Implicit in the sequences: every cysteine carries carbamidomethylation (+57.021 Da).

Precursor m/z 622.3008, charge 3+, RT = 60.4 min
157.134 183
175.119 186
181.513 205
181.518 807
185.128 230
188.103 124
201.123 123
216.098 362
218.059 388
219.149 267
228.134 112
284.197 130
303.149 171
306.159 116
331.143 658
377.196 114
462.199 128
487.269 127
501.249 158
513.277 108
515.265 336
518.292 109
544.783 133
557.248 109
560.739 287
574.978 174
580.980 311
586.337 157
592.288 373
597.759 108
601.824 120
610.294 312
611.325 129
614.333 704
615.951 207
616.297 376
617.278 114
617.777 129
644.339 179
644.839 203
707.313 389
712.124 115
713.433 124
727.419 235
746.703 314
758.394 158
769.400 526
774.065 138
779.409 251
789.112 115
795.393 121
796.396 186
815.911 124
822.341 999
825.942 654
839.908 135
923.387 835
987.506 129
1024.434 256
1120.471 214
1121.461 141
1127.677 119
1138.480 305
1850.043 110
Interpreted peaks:
y1 175.119
y2 306.159
y3 377.196
y5 592.288
y6 707.313
y7 822.341
y8 923.387
y8²⁺ 462.199
y9 1024.434
y10 1138.480
b2 218.059
b3 331.143
b5 515.265
b6 614.333
b7 727.419
y10-H2O 1120.471
y10-NH3 1121.461
y10-H2O²⁺ 560.739
y11-H2O²⁺ 617.278
y11-NH3²⁺ 617.777
y15-NH3²⁺ 815.911
a3 303.149
a5 487.269
a6 586.337
precursor-H2O³⁺ 616.297
internal-LA-CO 157.134
internal-LA 185.128
internal-NT-CO 188.103
internal-NT 216.098
internal-LN 228.134
internal-GIL 284.197
First choice: CGILAVLNTTDDSQAMR (prob. 99%)
PTMs: only the fixed ones
Precursor mass error: -0.7 ppm
Intensity explained: 56%
Cleavages seen: 13 of 16
Protein: Asparagine synthetase [glutamine-hydrolyzing] (CHLRE_01g004300v5, A8JG07)
Species: Chlamydomonas reinhardtii

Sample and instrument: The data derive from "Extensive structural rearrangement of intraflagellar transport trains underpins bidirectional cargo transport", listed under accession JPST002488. The sample was taken from Chlamydomonas reinhardtii. Experimental condition: strain: CC-4422 (dhc1b-3, mt+); genotype: dhc1b-3 temperature-sensitive dynein-2 heavy chain mutant; material: cilia; treatment: 34 °C for 10 hours, in situ DSSO cross-linking; medium: Tris-acetate-phosphate (TAP); extract: DSSO cross-linked peptides, size exclusion chromatography fraction; fraction: SEC C4. Proteolysis was carried out with trypsin. Measured on Orbitrap Eclipse.